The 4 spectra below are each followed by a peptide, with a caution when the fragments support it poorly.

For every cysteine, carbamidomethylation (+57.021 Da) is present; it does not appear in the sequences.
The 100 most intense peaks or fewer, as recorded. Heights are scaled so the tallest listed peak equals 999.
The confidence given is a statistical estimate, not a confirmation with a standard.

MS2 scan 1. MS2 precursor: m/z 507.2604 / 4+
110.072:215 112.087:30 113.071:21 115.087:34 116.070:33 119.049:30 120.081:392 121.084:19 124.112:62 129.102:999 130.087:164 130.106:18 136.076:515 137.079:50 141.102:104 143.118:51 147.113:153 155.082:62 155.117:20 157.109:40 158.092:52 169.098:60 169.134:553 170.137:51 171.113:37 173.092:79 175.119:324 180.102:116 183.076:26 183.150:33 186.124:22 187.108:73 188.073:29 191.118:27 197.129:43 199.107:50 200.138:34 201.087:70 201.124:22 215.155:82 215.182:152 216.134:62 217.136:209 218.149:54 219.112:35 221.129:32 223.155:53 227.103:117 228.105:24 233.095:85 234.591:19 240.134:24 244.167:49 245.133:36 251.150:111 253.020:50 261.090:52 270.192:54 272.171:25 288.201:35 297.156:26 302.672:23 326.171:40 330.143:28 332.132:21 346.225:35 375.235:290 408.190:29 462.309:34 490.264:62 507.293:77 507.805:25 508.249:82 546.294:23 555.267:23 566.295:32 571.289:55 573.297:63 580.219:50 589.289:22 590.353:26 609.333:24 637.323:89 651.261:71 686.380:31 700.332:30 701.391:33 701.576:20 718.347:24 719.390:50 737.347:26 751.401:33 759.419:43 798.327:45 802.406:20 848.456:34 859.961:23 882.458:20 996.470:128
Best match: unidentified

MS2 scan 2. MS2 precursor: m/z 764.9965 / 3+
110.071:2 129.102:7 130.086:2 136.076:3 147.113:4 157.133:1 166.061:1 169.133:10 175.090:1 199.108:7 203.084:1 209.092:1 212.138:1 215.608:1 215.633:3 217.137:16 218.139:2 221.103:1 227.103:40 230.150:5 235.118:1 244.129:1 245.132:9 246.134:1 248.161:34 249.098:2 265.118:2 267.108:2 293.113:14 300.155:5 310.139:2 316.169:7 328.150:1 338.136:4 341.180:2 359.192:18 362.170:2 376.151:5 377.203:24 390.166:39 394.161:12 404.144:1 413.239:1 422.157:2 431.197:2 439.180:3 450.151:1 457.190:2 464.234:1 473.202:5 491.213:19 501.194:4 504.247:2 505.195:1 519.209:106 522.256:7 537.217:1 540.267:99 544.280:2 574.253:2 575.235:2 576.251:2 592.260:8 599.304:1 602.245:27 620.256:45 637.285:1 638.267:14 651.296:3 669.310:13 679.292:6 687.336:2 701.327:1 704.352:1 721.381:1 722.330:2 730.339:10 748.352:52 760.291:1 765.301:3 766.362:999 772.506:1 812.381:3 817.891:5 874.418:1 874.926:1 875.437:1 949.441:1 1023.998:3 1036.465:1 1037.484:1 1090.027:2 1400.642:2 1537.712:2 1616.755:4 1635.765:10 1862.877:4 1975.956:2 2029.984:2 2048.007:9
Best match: none found

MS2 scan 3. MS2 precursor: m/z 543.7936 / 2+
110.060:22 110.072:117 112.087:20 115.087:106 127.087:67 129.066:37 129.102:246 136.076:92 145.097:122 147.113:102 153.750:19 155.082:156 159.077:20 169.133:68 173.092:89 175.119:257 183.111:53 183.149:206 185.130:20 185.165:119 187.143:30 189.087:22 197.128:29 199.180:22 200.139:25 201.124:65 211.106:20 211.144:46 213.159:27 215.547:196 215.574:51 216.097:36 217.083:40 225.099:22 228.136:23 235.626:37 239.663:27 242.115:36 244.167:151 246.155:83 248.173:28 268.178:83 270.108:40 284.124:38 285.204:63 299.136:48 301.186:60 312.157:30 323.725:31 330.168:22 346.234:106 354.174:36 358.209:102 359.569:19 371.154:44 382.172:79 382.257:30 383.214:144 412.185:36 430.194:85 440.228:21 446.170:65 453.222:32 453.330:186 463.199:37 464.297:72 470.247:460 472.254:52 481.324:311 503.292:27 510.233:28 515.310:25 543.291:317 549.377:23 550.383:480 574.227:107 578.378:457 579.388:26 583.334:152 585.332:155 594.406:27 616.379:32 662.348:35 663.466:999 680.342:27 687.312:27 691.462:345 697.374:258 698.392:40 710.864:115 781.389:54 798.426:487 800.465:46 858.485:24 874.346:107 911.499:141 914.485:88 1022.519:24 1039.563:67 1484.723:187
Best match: ATDTIINGPGK [probable]
Annotated peaks: 147.113 y1 +K, 301.186 y3 +PG, 358.209 y4 +G, 472.254 y5 +N, 585.332 y6 +I, 914.485 y9 +DTI, 173.092 b2 +AT, 129.102 y1-H2O, 155.082 b2-H2O, 270.108 b3-H2O, 371.154 b4-H2O, 145.097 a2

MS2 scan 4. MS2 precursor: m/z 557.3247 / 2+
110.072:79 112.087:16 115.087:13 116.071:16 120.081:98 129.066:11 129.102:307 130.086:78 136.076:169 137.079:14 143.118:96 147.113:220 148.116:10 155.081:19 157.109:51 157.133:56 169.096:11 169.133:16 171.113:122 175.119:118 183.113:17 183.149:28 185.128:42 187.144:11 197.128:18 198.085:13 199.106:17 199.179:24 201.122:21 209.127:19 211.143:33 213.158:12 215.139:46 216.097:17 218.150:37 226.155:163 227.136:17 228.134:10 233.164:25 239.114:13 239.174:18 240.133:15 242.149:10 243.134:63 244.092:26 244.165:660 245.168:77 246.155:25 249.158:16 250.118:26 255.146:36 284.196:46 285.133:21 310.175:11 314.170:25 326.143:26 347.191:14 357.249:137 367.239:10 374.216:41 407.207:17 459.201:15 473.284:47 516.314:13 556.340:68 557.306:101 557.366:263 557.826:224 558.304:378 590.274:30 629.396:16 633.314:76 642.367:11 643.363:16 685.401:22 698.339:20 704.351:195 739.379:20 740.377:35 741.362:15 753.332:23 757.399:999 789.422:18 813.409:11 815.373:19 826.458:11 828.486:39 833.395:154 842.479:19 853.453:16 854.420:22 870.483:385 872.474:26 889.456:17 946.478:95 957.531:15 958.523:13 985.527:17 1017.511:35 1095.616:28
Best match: RPLFGADLPK [probable]
Annotated peaks: 147.113 y1 +K, 244.165 y2 +P, 357.249 y3 +L, 957.531 y9, 642.367 b6, 757.399 b7 +D, 870.483 b8 +L, 129.102 y1-H2O, 130.086 y1-NH3, 226.155 y2-H2O, 227.136 y2-NH3, 842.479 y8-H2O, 740.377 b7-NH3, 853.453 b8-NH3, 129.066 GA internal, 183.149 PL-CO internal, 211.143 PL internal, 244.092 GAD internal, 112.087 R-NH3 immonium, 120.081 F immonium, 148.116 y1 13C, 245.168 y2 13C

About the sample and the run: Sample source (organism): Brachypodium distachyon. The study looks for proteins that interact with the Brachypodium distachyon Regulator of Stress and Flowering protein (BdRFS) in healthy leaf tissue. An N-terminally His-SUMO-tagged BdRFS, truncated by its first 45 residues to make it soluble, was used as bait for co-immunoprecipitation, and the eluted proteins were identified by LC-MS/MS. Co-IP eluates run briefly on 12.5% SDS-PAGE, excised as single band, reduced, alkylated, in-gel trypsin digested; nanoLC on C18 PepMap 25 cm, 30 min gradient; Q Exactive HF-X top-15 DDA with HCD. Enzymatic digestion was performed using trypsin. Fragments with a clear isotope pattern were recalculated as singly charged ions.